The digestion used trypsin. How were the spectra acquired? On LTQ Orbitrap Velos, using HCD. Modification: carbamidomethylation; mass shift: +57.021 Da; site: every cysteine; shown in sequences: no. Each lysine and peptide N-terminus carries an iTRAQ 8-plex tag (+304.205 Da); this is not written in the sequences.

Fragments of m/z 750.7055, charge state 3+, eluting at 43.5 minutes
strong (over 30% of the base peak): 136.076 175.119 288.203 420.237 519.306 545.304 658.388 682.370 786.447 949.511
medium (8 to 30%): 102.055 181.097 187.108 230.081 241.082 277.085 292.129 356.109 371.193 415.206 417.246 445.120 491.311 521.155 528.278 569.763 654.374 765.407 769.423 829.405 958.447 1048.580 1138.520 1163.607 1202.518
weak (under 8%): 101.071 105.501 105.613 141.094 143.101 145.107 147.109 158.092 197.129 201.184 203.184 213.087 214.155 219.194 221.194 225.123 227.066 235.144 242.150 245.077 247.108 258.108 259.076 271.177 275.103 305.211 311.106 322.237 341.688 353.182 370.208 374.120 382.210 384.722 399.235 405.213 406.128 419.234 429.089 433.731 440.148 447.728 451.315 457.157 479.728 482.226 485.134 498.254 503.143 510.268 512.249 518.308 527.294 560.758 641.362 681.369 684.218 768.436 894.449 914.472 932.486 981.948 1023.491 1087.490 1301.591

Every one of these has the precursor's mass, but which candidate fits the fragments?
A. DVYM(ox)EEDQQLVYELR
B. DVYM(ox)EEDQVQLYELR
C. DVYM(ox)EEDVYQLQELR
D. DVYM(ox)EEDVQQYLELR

Option C: DVYM(ox)EEDVYQLQELR. b and y ions matched in the spectrum: 12 for A, 12 for B, 17 for C and 14 for D.

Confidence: 90%
Peak annotations: 136.076 imm Y, 519.306 b2, 682.370 b3, 420.237 b1, 949.511 y7, 658.388 y5, 786.447 y6, 288.203 y2, 545.304 y4, 175.119 y1, 829.405 b4, 292.129 int(YQ), 417.246 y3, 769.423 y6-NH3, 654.374 a3, 1202.518 b7, 277.085 int(M(ox)E), 1138.520 b7-CH4SO, 1048.580 y8, 1163.607 y9, 958.447 b5, 356.109 int(EED-H2O), 491.311 a2, 765.407 b4-CH4SO, 102.055 imm E, 521.155 int(M(ox)EED), 528.278 y4-NH3, 371.193 int(LQE), 242.150 int(QL), 158.092 y1-NH3, 311.106 int(YM(ox)), 374.120 int(EED), 259.076 int(M(ox)E-H2O), 353.182 int(LQE-H2O), 768.436 y6-H2O, 894.449 b5-CH4SO, 258.108 int(QE), 101.071 imm Q, 440.148 int(YM(ox)E), 271.177 y2-NH3, 406.128 int(M(ox)EE), 384.722 y6-H2O++, 245.077 int(ED), 932.486 y7-NH3, 527.294 y4-H2O, 1087.490 b6, 227.066 int(ED-H2O), 305.211 intact tag, 405.213 int(YQL), 1301.591 b8, 641.362 y5-NH3, 399.235 y3-H2O, 1023.491 b6-CH4SO, 370.208 int(QLQ), 214.155 int(QL-CO)